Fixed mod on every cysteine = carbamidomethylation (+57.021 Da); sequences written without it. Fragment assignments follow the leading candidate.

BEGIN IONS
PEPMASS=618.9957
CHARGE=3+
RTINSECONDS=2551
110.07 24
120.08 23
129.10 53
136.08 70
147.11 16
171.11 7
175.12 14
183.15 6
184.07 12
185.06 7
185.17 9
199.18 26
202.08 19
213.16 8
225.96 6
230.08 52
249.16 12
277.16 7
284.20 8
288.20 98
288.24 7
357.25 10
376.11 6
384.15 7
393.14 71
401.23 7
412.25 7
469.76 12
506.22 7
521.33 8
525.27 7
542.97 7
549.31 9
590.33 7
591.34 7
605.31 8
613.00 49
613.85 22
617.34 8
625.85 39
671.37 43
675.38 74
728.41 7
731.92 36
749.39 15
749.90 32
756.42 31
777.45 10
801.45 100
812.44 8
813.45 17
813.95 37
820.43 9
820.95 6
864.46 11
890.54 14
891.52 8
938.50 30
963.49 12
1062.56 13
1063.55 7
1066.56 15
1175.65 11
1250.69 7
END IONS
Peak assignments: 110.07 imm(H), 136.08 imm(Y), 171.11 VA internal, 175.12 y1, 185.17 IV-CO internal, 202.08 a2, 213.16 IV internal, 230.08 b2, 249.16 YI-CO internal, 277.16 YI internal, 284.20 IVA internal, 288.20 y2, 376.11 b3-NH3, 393.14 b3, 401.23 y7^2, 412.25 VALQ internal, 469.76 y8^2, 525.27 y9-NH3^2, 590.33 y10^2, 613.00 precursor-H2O^3, 625.85 y11^2, 675.38 y12^2, 731.92 y13^2, 801.45 y7, 813.45 y14^2, 938.50 y8, 1066.56 y9, 1250.69 y11
What it could be:
#1 NDYIVALQHPVTTDIR [very high]
Formula: C82H131N23O26 | Monoisotopic mass: 1853.9636 Da | Precursor mass error: +0.9 ppm | Share of listed intensity explained: 61% | Bond coverage: 10 of 15 | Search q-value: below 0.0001 | Observed mass: 1853.965 Da | Residues the ladder does not order: N1-D2, P10-D14

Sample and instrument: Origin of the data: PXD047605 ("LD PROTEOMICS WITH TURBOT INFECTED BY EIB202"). Species sampled: Scophthalmus maximus. Experimental condition: material: liver lipid droplets; time: 48 hours post-injection; treatment: PBS injection (control). Cleaved with trypsin. Precursors were fragmented using HCD; instrument: Q Exactive HF.